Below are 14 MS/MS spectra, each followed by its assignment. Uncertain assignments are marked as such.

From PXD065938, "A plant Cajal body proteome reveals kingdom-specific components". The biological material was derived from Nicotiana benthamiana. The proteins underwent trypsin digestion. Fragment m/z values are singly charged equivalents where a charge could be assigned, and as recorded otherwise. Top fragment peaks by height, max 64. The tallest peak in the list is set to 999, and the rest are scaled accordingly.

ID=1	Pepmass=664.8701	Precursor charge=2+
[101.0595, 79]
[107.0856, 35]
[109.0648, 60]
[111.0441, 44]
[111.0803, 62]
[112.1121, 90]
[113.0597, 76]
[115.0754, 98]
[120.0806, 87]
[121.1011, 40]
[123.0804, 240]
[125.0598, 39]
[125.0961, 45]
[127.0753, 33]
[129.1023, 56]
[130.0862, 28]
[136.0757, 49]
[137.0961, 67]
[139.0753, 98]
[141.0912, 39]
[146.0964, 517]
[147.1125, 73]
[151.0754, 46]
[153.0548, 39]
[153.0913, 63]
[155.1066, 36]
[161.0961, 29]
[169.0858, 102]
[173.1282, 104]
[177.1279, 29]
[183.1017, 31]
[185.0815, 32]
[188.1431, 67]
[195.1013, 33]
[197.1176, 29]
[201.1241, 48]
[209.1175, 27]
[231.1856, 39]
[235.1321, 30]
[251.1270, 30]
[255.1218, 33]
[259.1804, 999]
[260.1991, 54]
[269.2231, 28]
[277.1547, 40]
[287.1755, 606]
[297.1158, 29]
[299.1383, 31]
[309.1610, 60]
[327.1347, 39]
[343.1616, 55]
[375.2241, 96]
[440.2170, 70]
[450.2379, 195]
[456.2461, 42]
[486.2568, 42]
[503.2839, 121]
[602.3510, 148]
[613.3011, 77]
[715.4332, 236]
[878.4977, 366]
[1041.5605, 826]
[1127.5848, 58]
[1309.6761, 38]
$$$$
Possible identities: no reliable match

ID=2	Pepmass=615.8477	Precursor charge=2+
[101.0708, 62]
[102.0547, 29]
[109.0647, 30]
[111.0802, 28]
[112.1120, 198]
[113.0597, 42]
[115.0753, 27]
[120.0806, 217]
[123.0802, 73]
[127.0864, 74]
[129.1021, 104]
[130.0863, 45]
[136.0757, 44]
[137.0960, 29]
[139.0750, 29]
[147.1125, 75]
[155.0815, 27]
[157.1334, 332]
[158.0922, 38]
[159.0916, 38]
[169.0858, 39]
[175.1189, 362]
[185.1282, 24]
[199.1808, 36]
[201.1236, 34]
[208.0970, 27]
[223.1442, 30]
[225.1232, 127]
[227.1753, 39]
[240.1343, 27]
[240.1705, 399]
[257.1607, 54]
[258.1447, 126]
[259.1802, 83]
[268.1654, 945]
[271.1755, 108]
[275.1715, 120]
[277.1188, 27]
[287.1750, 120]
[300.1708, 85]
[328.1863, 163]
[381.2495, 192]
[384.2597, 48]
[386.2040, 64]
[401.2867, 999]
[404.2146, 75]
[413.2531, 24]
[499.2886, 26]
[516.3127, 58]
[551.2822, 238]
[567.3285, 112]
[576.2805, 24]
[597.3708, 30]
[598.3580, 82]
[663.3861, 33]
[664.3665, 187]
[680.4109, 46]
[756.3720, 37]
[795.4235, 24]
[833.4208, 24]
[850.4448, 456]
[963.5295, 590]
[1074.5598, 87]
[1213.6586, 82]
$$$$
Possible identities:
#1 [Delta:H(2)C(2)]-IQIWLFEQK 90%
Fragment annotation: [(147.1125, "y1+"), (275.1715, "y2+"), (404.2146, "y3+"), (551.2822, "y4+"), (664.3665, "y5+"), (850.4448, "y6+"), (963.5295, "y7+"), (268.1654, "b2+"), (381.2495, "b3+"), (567.3285, "b4+"), (680.4109, "b5+"), (129.1021, "y1-H2O+"), (130.0863, "y1-NH3+"), (257.1607, "y2-H2O+"), (258.1447, "y2-NH3+"), (386.2040, "y3-H2O+"), (833.4208, "y6-NH3+"), (1074.5598, "y8-NH3+"), (663.3861, "b5-NH3+"), (112.1120, "a1+"), (240.1705, "a2+"), (277.1188, "FE internal"), (300.1708, "IW internal"), (413.2531, "IWL internal"), (576.2805, "WLFE internal"), (101.0708, "Imm-Q"), (102.0547, "Imm-E"), (120.0806, "Imm-F"), (159.0916, "Imm-W")]

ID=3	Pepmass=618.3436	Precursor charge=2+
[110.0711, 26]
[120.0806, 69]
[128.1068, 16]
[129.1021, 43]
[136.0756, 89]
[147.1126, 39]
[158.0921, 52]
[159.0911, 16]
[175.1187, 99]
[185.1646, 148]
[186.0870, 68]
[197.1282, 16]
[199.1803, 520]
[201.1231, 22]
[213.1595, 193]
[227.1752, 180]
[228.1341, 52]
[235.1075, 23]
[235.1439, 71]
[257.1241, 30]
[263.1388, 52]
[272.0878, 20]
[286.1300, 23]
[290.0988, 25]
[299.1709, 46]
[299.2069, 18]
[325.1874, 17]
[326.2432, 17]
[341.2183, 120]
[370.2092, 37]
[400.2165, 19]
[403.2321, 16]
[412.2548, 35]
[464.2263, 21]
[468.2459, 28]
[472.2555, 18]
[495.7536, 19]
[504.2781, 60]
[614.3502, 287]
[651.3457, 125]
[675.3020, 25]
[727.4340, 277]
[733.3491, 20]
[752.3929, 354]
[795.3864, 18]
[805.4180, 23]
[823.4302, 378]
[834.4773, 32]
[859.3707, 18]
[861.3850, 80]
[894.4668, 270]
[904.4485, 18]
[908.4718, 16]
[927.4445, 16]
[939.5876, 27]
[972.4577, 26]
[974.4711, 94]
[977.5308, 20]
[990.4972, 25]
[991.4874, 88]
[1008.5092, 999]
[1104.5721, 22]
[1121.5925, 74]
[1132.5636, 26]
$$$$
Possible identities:
#1 IINAATFTVER as its M+1 isotope 99%
Fragment annotation: [(175.1187, "y1+"), (403.2321, "y3+"), (504.2781, "y4+"), (651.3457, "y5+"), (752.3929, "y6+"), (823.4302, "y7+"), (894.4668, "y8+"), (1008.5092, "y9+"), (1121.5925, "y10+"), (227.1752, "b2+"), (341.2183, "b3+"), (412.2548, "b4+"), (158.0921, "y1-NH3+"), (805.4180, "y7-H2O+"), (990.4972, "y9-H2O+"), (991.4874, "y9-NH3+"), (495.7536, "y9-H2O++"), (1104.5721, "y10-NH3+"), (199.1803, "a2+"), (186.0870, "NA internal"), (201.1231, "TV internal"), (228.1341, "IN internal"), (257.1241, "NAA internal"), (299.1709, "INA internal"), (370.2092, "INAA internal"), (120.0806, "Imm-F")]

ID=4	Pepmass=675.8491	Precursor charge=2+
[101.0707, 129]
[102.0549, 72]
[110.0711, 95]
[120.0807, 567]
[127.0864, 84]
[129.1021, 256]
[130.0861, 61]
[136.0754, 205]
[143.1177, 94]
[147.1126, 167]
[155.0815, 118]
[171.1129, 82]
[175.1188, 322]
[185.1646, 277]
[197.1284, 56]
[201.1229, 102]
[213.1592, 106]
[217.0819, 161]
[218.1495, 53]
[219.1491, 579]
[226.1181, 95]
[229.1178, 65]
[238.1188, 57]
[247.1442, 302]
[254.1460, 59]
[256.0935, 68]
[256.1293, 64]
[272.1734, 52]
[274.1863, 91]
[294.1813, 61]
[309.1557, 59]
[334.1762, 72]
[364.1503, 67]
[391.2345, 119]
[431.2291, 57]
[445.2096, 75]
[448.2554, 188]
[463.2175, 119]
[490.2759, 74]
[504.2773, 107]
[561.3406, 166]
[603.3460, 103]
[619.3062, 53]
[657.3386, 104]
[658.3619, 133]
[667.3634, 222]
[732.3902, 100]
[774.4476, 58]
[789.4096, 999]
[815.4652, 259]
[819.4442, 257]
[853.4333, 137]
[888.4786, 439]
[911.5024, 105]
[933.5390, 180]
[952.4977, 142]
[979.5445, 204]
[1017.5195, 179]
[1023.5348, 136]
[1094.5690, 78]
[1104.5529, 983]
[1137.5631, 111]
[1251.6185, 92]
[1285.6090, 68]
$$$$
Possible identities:
#1 VFSQ[Deamidated]VGEVTEVR 99%
Fragment annotation: [(175.1188, "y1+"), (274.1863, "y2+"), (504.2773, "y4+"), (603.3460, "y5+"), (732.3902, "y6+"), (789.4096, "y7+"), (888.4786, "y8+"), (1017.5195, "y9+"), (1104.5529, "y10+"), (1251.6185, "y11+"), (247.1442, "b2+"), (334.1762, "b3+"), (463.2175, "b4+"), (619.3062, "b6+"), (445.2096, "b4-H2O+"), (219.1491, "a2+"), (201.1229, "VT internal"), (217.0819, "SQ[Deamidated] internal"), (229.1178, "Q[Deamidated]V internal"), (364.1503, "FSQ[Deamidated] internal"), (102.0549, "Imm-E"), (120.0807, "Imm-F")]

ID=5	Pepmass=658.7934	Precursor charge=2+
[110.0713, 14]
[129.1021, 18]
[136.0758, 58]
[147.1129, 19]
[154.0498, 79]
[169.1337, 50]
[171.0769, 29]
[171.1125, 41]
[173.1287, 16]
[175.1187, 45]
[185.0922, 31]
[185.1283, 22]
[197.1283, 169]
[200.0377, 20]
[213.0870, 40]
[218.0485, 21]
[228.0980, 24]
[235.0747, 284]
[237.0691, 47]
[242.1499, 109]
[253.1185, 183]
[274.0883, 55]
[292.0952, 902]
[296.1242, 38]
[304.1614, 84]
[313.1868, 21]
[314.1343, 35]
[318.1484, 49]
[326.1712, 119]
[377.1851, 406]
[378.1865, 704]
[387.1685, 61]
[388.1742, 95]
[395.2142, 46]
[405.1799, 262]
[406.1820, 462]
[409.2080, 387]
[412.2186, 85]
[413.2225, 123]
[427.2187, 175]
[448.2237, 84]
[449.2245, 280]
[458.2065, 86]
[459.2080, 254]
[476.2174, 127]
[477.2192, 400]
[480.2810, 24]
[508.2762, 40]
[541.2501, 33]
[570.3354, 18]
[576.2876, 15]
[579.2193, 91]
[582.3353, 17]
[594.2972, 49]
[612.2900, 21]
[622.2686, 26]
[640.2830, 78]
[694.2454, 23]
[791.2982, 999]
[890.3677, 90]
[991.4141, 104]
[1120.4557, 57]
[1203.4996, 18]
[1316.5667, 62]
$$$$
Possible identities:
#1 [Delta:H(2)C(2)]-IGETVPDC[Carbamidomethyl]DER 75%
#2 another sequence or form 25%
Fragment annotation: [(175.1187, "y1+"), (304.1614, "y2+"), (579.2193, "y4+"), (694.2454, "y5+"), (791.2982, "y6+"), (890.3677, "y7+"), (991.4141, "y8+"), (1120.4557, "y9+"), (197.1283, "b2+"), (326.1712, "b3+"), (427.2187, "b4+"), (409.2080, "b4-H2O+"), (508.2762, "b5-H2O+"), (169.1337, "a2+")]

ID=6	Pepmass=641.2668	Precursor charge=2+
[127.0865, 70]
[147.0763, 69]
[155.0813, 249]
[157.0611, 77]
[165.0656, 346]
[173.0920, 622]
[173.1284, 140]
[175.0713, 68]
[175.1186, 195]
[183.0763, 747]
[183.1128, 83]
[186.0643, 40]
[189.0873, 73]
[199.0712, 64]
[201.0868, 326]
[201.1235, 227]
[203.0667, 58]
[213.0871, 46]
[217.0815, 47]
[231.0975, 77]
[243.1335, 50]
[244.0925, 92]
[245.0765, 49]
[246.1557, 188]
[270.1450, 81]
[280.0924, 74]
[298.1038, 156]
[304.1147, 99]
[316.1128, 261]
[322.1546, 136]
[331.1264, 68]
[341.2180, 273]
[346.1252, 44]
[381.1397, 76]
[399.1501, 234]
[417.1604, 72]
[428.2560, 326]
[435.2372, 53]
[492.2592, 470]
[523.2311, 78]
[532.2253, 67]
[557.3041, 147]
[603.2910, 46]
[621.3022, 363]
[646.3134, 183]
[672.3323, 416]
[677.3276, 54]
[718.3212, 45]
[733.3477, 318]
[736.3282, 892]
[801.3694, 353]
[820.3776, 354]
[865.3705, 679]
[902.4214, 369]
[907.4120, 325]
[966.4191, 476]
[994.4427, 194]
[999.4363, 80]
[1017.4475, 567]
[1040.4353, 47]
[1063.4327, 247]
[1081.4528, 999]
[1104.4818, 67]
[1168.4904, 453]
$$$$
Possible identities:
#1 [Acetyl]-ASDTEDEGIM[Oxidation]R 90%
Fragment annotation: [(175.1186, "y1+"), (322.1546, "y2+"), (435.2372, "y3+"), (492.2592, "y4+"), (621.3022, "y5+"), (736.3282, "y6+"), (865.3705, "y7+"), (966.4191, "y8+"), (1081.4528, "y9+"), (201.0868, "b2+"), (316.1128, "b3+"), (417.1604, "b4+"), (557.3041, "y5-CH4SO+"), (603.2910, "y5-H2O+"), (672.3323, "y6-CH4SO+"), (718.3212, "y6-H2O+"), (801.3694, "y7-CH4SO+"), (902.4214, "y8-CH4SO+"), (1017.4475, "y9-CH4SO+"), (1063.4327, "y9-H2O+"), (532.2253, "y9-H2O++"), (1104.4818, "y10-CH4SO+"), (183.0763, "b2-H2O+"), (298.1038, "b3-H2O+"), (399.1501, "b4-H2O+"), (173.0920, "a2+"), (175.0713, "SD-CO internal"), (189.0873, "DT-CO internal"), (199.0712, "DT-H2O internal"), (203.0667, "SD internal"), (213.0871, "TE-H2O internal"), (217.0815, "DT internal"), (231.0975, "TE internal"), (245.0765, "ED internal"), (304.1147, "SDT internal"), (346.1252, "DTE internal")]

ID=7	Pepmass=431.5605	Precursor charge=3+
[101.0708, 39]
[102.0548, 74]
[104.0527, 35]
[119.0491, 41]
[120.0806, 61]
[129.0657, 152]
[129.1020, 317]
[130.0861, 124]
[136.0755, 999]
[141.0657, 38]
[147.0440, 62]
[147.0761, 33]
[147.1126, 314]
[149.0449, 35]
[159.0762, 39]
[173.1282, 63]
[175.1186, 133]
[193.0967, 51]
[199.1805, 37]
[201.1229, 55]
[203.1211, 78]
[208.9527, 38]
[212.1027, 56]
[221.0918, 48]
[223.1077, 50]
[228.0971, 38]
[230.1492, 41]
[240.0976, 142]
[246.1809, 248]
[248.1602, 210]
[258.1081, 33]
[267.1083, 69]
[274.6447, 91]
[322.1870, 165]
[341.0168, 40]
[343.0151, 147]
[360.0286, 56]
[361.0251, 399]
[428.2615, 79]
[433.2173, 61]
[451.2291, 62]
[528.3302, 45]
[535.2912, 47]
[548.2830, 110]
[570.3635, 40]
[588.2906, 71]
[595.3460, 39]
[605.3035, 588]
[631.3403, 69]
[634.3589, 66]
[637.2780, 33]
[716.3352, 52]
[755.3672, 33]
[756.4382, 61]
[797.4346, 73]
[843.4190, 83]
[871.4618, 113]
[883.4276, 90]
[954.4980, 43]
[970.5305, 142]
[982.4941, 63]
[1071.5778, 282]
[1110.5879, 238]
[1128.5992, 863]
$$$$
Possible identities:
#1 YGTVDRPEQVK as its M+1 isotope 99%
Fragment annotation: [(147.1126, "y1+"), (246.1809, "y2+"), (756.4382, "y6+"), (871.4618, "y7+"), (970.5305, "y8+"), (1071.5778, "y9+"), (1128.5992, "y10+"), (221.0918, "b2+"), (129.1020, "y1-H2O+"), (130.0861, "y1-NH3+"), (1110.5879, "y10-H2O+"), (193.0967, "a2+"), (141.0657, "GT-H2O internal"), (159.0762, "GT internal"), (173.1282, "TV-CO internal"), (201.1229, "TV internal"), (240.0976, "EQ-H2O internal"), (258.1081, "EQ internal"), (101.0708, "Imm-Q"), (102.0548, "Imm-E"), (136.0755, "Imm-Y")]

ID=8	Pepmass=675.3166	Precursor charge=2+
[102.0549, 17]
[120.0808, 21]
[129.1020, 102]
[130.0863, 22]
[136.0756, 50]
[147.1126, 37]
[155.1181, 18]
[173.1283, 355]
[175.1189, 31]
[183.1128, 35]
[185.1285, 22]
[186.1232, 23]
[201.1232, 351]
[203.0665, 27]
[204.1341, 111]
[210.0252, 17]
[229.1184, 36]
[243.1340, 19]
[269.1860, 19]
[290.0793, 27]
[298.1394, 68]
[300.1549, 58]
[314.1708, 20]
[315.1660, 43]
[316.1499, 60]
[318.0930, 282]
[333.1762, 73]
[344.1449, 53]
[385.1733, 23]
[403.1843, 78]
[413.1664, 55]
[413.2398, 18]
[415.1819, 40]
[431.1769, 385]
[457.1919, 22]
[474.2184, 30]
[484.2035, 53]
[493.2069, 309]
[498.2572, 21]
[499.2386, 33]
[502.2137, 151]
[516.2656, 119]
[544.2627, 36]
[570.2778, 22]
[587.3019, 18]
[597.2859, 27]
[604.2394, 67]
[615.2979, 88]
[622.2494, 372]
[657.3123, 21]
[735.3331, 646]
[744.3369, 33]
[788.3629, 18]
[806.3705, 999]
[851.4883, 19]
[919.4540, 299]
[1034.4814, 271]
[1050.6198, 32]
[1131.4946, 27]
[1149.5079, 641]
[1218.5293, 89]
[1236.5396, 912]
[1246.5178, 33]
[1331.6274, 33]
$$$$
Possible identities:
#1 ISDDLALEC[Carbamidomethyl]EGK 99%
Fragment annotation: [(147.1126, "y1+"), (204.1341, "y2+"), (333.1762, "y3+"), (493.2069, "y4+"), (622.2494, "y5+"), (735.3331, "y6+"), (806.3705, "y7+"), (919.4540, "y8+"), (1034.4814, "y9+"), (1149.5079, "y10+"), (1236.5396, "y11+"), (201.1232, "b2+"), (316.1499, "b3+"), (431.1769, "b4+"), (544.2627, "b5+"), (615.2979, "b6+"), (129.1020, "y1-H2O+"), (130.0863, "y1-NH3+"), (186.1232, "y2-H2O+"), (315.1660, "y3-H2O+"), (604.2394, "y5-H2O+"), (788.3629, "y7-H2O+"), (1131.4946, "y10-H2O+"), (1218.5293, "y11-H2O+"), (183.1128, "b2-H2O+"), (298.1394, "b3-H2O+"), (413.1664, "b4-H2O+"), (597.2859, "b6-H2O+"), (173.1283, "a2+"), (403.1843, "a4+"), (516.2656, "a5+"), (587.3019, "a6+"), (185.1285, "LA internal"), (203.0665, "SD internal"), (229.1184, "DL internal"), (243.1340, "LE internal"), (290.0793, "EC[Carbamidomethyl] internal"), (300.1549, "DLA internal"), (314.1708, "ALE internal"), (318.0930, "SDD internal"), (344.1449, "DDL internal"), (413.2398, "DLAL internal"), (415.1819, "DDLA internal"), (102.0549, "Imm-E")]

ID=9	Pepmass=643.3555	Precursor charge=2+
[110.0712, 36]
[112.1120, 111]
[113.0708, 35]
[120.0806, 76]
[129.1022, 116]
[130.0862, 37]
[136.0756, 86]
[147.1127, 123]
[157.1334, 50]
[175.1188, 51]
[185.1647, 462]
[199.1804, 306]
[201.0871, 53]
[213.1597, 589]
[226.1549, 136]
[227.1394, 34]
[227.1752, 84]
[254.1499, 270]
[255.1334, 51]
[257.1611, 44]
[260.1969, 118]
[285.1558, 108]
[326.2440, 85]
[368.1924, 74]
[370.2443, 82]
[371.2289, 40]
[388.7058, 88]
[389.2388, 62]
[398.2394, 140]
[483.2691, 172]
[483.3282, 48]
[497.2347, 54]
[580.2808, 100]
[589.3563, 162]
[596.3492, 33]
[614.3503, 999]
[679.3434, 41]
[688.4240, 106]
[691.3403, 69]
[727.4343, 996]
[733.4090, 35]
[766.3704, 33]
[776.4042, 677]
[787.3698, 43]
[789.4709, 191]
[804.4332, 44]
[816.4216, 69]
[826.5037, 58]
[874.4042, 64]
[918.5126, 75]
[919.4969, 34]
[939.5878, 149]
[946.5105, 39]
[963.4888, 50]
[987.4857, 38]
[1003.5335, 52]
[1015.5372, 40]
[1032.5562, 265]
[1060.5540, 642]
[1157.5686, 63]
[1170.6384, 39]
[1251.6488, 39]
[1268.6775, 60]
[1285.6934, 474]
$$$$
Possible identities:
#1 [Delta:H(2)C(2)]-LNNETVSIELK 90%
Fragment annotation: [(147.1127, "y1+"), (260.1969, "y2+"), (389.2388, "y3+"), (589.3563, "y5+"), (688.4240, "y6+"), (789.4709, "y7+"), (918.5126, "y8+"), (1032.5562, "y9+"), (254.1499, "b2+"), (368.1924, "b3+"), (497.2347, "b4+"), (129.1022, "y1-H2O+"), (130.0862, "y1-NH3+"), (371.2289, "y3-H2O+"), (1015.5372, "y9-NH3+"), (679.3434, "b6-H2O+"), (766.3704, "b7-H2O+"), (112.1120, "a1+"), (226.1549, "a2+"), (1285.6934, "parent+")]

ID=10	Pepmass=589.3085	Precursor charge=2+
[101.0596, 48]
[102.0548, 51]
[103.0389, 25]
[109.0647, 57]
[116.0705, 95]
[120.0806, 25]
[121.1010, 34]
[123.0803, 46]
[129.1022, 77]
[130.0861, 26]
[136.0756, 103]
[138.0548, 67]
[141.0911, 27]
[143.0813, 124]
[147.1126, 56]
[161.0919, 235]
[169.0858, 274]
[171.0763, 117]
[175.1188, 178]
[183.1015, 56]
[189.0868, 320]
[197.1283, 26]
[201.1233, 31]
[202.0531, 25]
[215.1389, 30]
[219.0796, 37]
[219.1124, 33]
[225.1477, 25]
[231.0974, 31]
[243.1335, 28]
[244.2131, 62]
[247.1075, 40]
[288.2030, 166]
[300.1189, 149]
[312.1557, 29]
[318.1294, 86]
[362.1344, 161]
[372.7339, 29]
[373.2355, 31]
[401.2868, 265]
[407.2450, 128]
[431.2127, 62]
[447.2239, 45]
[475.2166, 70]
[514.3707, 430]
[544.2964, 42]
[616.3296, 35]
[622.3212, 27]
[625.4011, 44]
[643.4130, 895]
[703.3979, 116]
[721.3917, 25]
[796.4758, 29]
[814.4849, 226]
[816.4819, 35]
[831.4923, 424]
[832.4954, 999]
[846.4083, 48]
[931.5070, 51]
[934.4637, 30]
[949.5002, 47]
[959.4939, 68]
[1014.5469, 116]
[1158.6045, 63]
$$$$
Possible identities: unidentified

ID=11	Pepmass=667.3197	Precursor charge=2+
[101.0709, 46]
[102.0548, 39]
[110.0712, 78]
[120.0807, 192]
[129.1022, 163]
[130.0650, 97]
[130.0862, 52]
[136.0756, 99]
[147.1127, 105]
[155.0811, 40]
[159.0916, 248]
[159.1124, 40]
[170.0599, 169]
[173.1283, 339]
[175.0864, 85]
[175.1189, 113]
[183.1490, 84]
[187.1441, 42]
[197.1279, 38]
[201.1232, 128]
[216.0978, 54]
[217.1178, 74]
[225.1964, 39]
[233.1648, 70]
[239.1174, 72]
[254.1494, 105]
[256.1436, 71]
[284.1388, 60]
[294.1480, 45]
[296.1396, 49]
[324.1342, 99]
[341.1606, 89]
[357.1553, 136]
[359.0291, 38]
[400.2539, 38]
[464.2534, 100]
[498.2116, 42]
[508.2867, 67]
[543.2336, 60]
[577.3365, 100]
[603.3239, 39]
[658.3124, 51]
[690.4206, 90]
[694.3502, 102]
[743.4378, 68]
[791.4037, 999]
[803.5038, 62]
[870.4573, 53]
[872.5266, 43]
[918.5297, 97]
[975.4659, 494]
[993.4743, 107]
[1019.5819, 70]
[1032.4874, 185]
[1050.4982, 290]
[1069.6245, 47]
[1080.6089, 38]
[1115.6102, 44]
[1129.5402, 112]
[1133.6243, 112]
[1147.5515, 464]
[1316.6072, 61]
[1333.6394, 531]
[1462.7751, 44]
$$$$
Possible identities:
#1 WPGW[Oxidation]PGESVFR 90%
Fragment annotation: [(175.1189, "y1+"), (508.2867, "y4+"), (694.3502, "y6+"), (791.4037, "y7+"), (993.4743, "y8+"), (1050.4982, "y9+"), (1147.5515, "y10+"), (284.1388, "b2+"), (341.1606, "b3+"), (543.2336, "b4+"), (975.4659, "y8-H2O+"), (1032.4874, "y9-H2O+"), (1129.5402, "y10-H2O+"), (256.1436, "a2+"), (658.3124, "parent-H2O++"), (155.0811, "PG internal"), (357.1553, "PGW[Oxidation] internal"), (102.0548, "Imm-E"), (120.0807, "Imm-F"), (159.0916, "Imm-W")]

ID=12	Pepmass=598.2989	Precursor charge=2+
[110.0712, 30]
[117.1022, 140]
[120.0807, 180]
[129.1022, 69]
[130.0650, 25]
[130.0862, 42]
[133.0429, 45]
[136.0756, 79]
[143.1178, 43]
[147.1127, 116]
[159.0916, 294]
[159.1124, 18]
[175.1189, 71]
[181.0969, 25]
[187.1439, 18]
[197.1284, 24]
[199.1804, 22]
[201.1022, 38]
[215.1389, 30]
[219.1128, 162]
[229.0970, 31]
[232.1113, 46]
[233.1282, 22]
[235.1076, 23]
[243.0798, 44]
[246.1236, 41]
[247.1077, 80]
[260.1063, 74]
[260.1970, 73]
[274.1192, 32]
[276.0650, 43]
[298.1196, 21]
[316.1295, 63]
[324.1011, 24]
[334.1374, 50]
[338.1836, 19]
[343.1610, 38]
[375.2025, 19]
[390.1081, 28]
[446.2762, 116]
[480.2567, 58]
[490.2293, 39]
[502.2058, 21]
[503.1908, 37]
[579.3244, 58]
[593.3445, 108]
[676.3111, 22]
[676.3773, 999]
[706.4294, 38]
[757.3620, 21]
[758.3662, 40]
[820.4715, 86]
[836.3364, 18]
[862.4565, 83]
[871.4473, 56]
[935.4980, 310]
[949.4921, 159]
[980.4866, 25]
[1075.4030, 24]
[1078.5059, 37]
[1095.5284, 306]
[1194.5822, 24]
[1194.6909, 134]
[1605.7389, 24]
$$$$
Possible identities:
#1 [Acetyl]-GFSWPVAAYR 80%
#2 another sequence or form 20%
Fragment annotation: [(175.1189, "y1+"), (338.1836, "y2+"), (480.2567, "y4+"), (579.3244, "y5+"), (676.3773, "y6+"), (862.4565, "y7+"), (949.4921, "y8+"), (247.1077, "b2+"), (334.1374, "b3+"), (229.0970, "b2-H2O+"), (316.1295, "b3-H2O+"), (502.2058, "b4-H2O+"), (219.1128, "a2+"), (197.1284, "PV internal"), (235.1076, "FS internal"), (246.1236, "SW-CO internal"), (274.1192, "SW internal"), (120.0807, "Imm-F"), (136.0756, "Imm-Y"), (159.0916, "Imm-W")]

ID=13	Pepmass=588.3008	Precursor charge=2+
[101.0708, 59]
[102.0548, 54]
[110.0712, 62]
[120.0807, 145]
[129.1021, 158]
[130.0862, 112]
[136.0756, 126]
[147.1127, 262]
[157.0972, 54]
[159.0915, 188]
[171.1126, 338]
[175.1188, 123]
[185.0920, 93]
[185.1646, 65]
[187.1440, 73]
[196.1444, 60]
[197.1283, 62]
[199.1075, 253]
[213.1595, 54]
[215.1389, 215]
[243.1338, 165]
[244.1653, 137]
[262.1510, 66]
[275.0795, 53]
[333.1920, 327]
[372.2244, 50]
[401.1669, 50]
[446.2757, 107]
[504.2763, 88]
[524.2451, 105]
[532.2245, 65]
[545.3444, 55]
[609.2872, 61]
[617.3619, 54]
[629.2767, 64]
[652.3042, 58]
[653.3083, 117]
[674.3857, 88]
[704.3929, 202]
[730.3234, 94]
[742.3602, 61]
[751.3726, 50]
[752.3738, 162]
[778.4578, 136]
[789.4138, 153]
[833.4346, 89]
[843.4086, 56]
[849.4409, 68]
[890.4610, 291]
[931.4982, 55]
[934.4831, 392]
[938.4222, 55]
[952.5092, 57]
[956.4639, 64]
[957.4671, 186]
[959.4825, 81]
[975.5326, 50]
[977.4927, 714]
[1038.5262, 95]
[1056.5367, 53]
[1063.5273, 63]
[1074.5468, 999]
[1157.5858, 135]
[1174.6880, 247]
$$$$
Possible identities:
#1 TPSTDEVIWK 75%
#2 another sequence or form 25%
Fragment annotation: [(147.1127, "y1+"), (333.1920, "y2+"), (446.2757, "y3+"), (545.3444, "y4+"), (674.3857, "y5+"), (789.4138, "y6+"), (890.4610, "y7+"), (977.4927, "y8+"), (1074.5468, "y9+"), (199.1075, "b2+"), (730.3234, "b7+"), (843.4086, "b8+"), (129.1021, "y1-H2O+"), (130.0862, "y1-NH3+"), (959.4825, "y8-H2O+"), (1056.5367, "y9-H2O+"), (171.1126, "a2+"), (157.0972, "PS-CO internal"), (185.0920, "PS internal"), (185.1646, "VI-CO internal"), (213.1595, "VI internal"), (401.1669, "PSTD internal"), (629.2767, "PSTDEV internal"), (102.0548, "Imm-E"), (159.0915, "Imm-W")]

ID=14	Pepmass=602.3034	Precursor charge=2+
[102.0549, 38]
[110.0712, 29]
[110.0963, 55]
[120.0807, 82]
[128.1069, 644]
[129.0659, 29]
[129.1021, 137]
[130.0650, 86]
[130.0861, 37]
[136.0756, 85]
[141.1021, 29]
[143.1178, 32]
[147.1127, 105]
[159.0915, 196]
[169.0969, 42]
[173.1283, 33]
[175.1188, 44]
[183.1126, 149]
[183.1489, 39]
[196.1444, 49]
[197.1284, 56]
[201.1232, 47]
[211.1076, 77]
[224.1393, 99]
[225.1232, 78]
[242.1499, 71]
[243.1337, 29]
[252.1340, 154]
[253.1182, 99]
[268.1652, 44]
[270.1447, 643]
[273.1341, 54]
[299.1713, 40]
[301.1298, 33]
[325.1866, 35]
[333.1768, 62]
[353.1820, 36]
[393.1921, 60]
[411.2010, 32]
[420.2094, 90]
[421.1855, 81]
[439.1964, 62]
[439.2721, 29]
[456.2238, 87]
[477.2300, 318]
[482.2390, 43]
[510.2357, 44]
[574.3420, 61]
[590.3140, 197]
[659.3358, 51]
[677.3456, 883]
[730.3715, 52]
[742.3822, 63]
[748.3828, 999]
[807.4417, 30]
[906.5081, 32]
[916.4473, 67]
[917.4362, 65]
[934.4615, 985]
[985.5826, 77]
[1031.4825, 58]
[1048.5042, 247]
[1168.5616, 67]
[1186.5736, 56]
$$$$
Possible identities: no reliable match